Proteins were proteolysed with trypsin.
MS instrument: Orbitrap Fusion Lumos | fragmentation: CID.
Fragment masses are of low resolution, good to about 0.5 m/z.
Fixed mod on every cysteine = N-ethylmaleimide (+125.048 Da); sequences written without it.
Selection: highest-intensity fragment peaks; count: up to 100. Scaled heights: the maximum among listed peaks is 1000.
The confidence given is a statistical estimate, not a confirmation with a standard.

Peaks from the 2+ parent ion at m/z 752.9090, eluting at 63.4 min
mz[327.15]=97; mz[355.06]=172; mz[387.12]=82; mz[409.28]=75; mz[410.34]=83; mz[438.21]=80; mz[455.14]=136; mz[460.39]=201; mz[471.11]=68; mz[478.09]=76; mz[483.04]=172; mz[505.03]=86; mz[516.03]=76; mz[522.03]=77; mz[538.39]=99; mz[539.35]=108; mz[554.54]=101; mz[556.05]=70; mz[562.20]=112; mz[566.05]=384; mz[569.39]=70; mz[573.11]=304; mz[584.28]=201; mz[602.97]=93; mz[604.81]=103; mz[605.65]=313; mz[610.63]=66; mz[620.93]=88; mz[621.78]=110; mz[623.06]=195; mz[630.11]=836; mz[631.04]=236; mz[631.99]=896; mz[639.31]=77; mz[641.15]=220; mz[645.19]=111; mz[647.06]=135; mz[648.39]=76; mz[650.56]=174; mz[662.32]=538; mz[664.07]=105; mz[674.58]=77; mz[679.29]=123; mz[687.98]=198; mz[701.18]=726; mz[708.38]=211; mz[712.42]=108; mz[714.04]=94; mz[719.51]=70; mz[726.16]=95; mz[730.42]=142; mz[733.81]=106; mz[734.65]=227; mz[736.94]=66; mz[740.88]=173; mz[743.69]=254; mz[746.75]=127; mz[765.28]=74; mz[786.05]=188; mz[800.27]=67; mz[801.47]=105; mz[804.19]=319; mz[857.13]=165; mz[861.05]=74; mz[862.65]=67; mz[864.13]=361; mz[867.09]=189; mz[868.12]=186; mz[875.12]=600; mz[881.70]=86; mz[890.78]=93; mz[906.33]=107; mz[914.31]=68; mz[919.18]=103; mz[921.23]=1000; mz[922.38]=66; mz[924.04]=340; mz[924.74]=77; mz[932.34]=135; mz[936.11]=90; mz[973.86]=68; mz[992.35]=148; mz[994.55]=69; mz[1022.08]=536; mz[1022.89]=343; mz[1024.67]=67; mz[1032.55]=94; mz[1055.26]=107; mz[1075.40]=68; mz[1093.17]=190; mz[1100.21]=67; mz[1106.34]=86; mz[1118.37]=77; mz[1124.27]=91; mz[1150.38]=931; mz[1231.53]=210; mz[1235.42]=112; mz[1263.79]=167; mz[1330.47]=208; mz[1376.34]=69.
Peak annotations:
355.06 b(4)
387.12 y(3)
455.14 a(6)
483.04 b(6)
516.03 y(4)
566.05 b(7)-H2O
573.11 y(5)
623.06 b(8)-H2O or y(13)-H2O²⁺
630.11 y(6)
631.04 y(6) 13C
631.99 y(13)²⁺
641.15 b(8)
701.18 y(7)
743.69 prec-H2O²⁺
804.19 b(9)
864.13 y(8)
875.12 b(10)
914.31 b(11)-H2O
921.23 y(9)
922.38 y(9) 13C
932.34 b(11)
1075.40 y(11)-H2O
1100.21 b(13)-H2O
1118.37 b(13)
1150.38 y(12)
1231.53 b(14)
1330.47 b(15)
Assignment: AGIIGATGYAGGELVR (99%)
Theoretical neutral mass: 1503.8045 Da
Mass error: -0.7 ppm
Bond coverage: 12 of 15
Neutral mass: 1503.803 Da
Residues the ladder does not order: A1-I3, G5-A6